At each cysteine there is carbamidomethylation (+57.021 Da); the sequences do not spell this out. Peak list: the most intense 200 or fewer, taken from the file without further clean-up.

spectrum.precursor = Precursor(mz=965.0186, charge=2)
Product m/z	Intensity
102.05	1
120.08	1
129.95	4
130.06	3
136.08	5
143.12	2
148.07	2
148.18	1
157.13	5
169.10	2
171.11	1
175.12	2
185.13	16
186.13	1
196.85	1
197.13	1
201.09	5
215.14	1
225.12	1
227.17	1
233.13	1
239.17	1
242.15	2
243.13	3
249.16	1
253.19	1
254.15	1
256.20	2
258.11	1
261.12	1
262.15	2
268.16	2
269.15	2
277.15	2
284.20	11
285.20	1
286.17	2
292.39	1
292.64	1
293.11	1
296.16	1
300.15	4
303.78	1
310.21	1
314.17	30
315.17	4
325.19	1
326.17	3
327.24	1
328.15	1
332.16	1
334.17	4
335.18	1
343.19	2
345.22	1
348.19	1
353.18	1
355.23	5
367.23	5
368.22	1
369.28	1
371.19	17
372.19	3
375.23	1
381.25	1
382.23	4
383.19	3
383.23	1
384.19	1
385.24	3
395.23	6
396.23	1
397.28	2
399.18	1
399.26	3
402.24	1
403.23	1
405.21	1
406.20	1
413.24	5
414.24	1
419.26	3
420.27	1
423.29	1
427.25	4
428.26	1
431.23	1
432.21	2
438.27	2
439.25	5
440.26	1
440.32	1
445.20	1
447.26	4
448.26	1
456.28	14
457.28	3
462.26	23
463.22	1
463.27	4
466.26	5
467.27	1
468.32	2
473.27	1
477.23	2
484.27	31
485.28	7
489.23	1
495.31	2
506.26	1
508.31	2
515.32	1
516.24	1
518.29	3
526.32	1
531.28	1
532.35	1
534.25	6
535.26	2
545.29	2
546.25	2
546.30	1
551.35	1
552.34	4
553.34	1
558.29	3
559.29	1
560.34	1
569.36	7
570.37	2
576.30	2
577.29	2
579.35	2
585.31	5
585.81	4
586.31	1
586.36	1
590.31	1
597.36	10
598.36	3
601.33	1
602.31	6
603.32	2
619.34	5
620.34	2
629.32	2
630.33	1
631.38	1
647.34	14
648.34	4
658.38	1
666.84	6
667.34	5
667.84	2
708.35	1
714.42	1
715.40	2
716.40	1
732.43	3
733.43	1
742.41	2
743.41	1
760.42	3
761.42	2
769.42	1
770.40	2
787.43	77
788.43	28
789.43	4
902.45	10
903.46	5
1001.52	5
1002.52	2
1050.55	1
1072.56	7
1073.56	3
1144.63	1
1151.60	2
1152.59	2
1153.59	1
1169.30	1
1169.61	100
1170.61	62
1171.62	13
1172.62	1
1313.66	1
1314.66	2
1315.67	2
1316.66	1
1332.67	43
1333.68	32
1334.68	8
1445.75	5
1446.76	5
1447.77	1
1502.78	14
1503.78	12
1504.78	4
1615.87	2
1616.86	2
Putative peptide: IAELGIYPAVDPLDSISR
Posterior probability: 99%
Could also be: none
Mods: none; Calculated monoisotopic mass: 1928.0255 Da; Error: -1.5 ppm; Matched intensity: 82%; Neutral mass: 1928.023 Da; Specificity: one end was not made by the enzyme
Labelled peaks: [(102.05, "Imm-E"), (136.08, "Imm-Y"), (143.12, "int(LG-CO)"), (157.13, "a2"), (169.10, "int(PA)"), (171.11, "int(LG)"), (175.12, "y1"), (185.13, "b2"), (186.13, "b2 isotope"), (201.09, "int(AE)"), (215.14, "int(EL-CO)"), (225.12, "int(EL-H2O)"), (233.13, "int(YP-CO)"), (243.13, "int(EL)"), (249.16, "int(IY-CO)"), (261.12, "int(YP)"), (262.15, "y2"), (268.16, "int(PAV)"), (277.15, "int(IY)"), (284.20, "int(LGI)"), (285.20, "int(LGI) isotope"), (286.17, "a3"), (296.16, "b3-H2O"), (300.15, "int(ELG)"), (314.17, "b3"), (315.17, "b3 isotope"), (326.17, "int(DPL)"), (332.16, "int(YPA)"), (334.17, "int(GIY)"), (335.18, "int(GIY) isotope"), (371.19, "int(AELG)"), (372.19, "int(AELG) isotope"), (375.23, "y3"), (383.19, "int(PAVD)"), (384.19, "int(PAVD) isotope"), (399.26, "a4"), (413.24, "int(ELGI)"), (414.24, "int(ELGI) isotope"), (427.25, "b4"), (428.26, "b4 isotope"), (431.23, "int(GIYP)"), (447.26, "int(LGIY)"), (448.26, "int(LGIY) isotope"), (456.28, "a5"), (457.28, "a5 isotope"), (462.26, "y4"), (463.27, "y4 isotope"), (466.26, "b5-H2O"), (467.27, "b5-H2O isotope"), (484.27, "b5"), (485.28, "b5 isotope"), (569.36, "a6"), (570.37, "a6 isotope"), (576.30, "y11-H2O^2+"), (577.29, "y5"), (579.35, "b6-H2O"), (585.31, "y11^2+"), (585.81, "y11^2+ isotope"), (586.31, "y11^2+ 2nd isotope"), (597.36, "b6"), (598.36, "b6 isotope"), (666.84, "y12^2+"), (667.34, "y12^2+ isotope"), (667.84, "y12^2+ 2nd isotope"), (732.43, "a7"), (733.43, "a7 isotope"), (742.41, "b7-H2O"), (743.41, "b7-H2O isotope"), (760.42, "b7"), (761.42, "b7 isotope"), (769.42, "y7-H2O"), (770.40, "y7-NH3"), (787.43, "y7"), (788.43, "y7 isotope"), (789.43, "y7 2nd isotope"), (902.45, "y8"), (903.46, "y8 isotope"), (1001.52, "y9"), (1002.52, "y9 isotope"), (1072.56, "y10"), (1073.56, "y10 isotope"), (1151.60, "y11-H2O"), (1152.59, "y11-NH3"), (1153.59, "y11-NH3 isotope"), (1169.61, "y11"), (1170.61, "y11 isotope"), (1171.62, "y11 2nd isotope"), (1172.62, "y11 3rd isotope"), (1314.66, "y12-H2O"), (1315.67, "y12-H2O isotope"), (1316.66, "y12-H2O 2nd isotope"), (1332.67, "y12"), (1333.68, "y12 isotope"), (1334.68, "y12 2nd isotope"), (1445.75, "y13"), (1446.76, "y13 isotope"), (1447.77, "y13 2nd isotope"), (1502.78, "y14"), (1503.78, "y14 isotope"), (1504.78, "y14 2nd isotope"), (1615.87, "y15"), (1616.86, "y15 isotope")]

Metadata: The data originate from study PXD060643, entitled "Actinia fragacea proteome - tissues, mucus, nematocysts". Sample species: Actinia fragacea. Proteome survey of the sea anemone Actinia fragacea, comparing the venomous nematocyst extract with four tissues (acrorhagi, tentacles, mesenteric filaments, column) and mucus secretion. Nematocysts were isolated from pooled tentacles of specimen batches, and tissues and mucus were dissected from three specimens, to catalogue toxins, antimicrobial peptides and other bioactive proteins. Conditions of this sample: extract: SDT buffer protein extract, trypsin digest. Enzyme: trypsin. Run on Q Exactive HF, fragmented with HCD.